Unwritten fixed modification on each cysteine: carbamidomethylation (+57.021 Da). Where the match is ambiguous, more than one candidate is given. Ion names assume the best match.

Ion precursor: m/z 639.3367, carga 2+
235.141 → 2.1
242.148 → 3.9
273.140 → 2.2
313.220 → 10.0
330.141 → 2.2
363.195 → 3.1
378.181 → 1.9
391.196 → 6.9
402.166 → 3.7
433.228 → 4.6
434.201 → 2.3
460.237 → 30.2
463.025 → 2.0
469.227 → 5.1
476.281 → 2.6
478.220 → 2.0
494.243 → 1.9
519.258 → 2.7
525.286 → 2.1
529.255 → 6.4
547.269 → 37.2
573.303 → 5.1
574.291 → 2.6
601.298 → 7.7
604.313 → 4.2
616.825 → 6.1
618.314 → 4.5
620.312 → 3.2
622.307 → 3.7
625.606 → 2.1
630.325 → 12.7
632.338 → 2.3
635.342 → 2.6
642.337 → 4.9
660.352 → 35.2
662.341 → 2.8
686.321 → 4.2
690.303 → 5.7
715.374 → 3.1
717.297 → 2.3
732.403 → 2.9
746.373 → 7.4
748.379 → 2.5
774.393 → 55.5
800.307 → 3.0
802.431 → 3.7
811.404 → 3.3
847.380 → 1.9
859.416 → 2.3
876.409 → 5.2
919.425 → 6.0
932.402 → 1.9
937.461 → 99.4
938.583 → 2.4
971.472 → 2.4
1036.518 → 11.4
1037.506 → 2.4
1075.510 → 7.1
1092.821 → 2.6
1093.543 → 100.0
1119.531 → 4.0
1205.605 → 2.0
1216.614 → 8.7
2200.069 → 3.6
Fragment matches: b3 (242.148), internal YNL (391.196), internal GVYN (434.201), y4 (460.237), y8++ (469.227), y5-H2O (529.255), y5 (547.269), b6-NH3 (601.298), b6 (618.314), p-H2O++ (630.325), y6-H2O (642.337), y6 (660.352), y7 (774.393), y8 (937.461), y9 (1036.518), y10 (1093.543)
Interpretation: AIGVYNLSPDTK (0.99)
Mods: none | Formula: C57H92N14O19 | Mass error: -5.8 ppm | Cleavages seen: 7 of 11 | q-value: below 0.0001 | From protein: Oxidoreductase (PDIGIT_LOCUS6066, A0A9W4UE26) | Protein positions: 52-63 | Neutral mass: 1276.659 Da | Residues whose order the peaks leave open: A1-I2, P9-K12

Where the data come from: The sample analysed here came from Periconia digitata. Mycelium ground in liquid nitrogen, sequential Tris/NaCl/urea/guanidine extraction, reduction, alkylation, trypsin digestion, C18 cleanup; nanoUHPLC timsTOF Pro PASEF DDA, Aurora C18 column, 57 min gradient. Sample conditions: strain: Y3 (CNCM I-4278); material: mycelium. Protease for the digest: trypsin. Data were collected on timsTOF Pro.